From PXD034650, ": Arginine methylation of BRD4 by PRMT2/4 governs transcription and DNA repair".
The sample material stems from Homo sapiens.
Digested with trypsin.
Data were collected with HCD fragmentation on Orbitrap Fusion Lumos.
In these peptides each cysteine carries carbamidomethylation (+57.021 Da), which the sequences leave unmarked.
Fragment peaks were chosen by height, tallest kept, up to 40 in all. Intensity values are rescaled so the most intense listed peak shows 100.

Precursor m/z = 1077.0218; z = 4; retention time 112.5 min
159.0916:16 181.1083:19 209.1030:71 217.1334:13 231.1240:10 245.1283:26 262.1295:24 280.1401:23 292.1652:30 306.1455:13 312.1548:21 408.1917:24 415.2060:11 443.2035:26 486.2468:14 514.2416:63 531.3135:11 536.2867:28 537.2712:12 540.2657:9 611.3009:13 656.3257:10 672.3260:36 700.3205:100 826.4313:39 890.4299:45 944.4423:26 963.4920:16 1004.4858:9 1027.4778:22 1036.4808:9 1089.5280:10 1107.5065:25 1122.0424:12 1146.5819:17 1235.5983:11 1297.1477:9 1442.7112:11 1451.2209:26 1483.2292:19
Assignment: unassigned
Precursor neutral mass: 4304.058 Da